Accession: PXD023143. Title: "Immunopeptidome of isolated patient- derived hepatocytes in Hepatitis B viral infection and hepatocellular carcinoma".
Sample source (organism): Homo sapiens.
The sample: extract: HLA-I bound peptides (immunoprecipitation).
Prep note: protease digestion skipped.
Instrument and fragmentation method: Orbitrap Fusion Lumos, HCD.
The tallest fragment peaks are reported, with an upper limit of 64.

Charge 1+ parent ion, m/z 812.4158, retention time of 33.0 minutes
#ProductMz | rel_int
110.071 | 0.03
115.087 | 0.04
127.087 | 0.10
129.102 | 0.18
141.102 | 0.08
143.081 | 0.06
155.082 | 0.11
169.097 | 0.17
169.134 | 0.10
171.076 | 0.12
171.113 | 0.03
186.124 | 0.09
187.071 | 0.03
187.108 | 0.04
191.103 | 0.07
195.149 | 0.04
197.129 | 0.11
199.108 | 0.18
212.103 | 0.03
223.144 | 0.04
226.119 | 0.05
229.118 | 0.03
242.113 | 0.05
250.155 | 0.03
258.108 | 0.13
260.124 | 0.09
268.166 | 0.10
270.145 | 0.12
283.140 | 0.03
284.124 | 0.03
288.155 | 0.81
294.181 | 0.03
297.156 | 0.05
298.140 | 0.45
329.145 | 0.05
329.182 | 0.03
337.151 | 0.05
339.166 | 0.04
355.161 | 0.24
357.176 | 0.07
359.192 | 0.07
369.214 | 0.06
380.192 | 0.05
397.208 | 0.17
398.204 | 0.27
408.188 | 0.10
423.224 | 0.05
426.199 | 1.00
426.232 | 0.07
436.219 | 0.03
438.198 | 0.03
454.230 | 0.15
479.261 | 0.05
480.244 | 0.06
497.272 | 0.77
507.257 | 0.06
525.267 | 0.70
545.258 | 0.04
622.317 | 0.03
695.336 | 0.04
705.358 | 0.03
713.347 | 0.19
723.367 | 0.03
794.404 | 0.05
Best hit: VPAEGAPTA
Certainty: 99%
Modifications: none
Chemical formula: C35H57N9O13
Precursor mass error: +1.2 ppm
Bonds covered: 8 of 8
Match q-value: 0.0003
Protein match: RNA polymerase II subunit A C-terminal domain phosphatase (CTDP1, Q9Y5B0)
Order taken from the database: none
Annotation:
| m/z | ion |
|---|---|
| 191.103 | y(2) |
| 288.155 | y(3) |
| 359.192 | y(4) |
| 545.258 | y(6) |
| 713.347 | y(8) |
| 197.129 | b(2) |
| 268.166 | b(3) |
| 397.208 | b(4) |
| 454.230 | b(5) |
| 525.267 | b(6) |
| 622.317 | b(7) |
| 723.367 | b(8) |
| 270.145 | y(3)-H2O |
| 398.204 | y(5)-H2O |
| 695.336 | y(8)-H2O |
| 436.219 | b(5)-H2O |
| 507.257 | b(6)-H2O |
| 705.358 | b(8)-H2O |
| 169.134 | a(2) |
| 369.214 | a(4) |
| 426.232 | a(5) |
| 497.272 | a(6) |
| 794.404 | parent-H2O |
| 226.119 | internal GAP |
| 258.108 | internal AEG |
| 298.140 | internal PAE |
| 329.145 | internal AEGA |
| 355.161 | internal PAEG |
| 426.199 | internal PAEGA |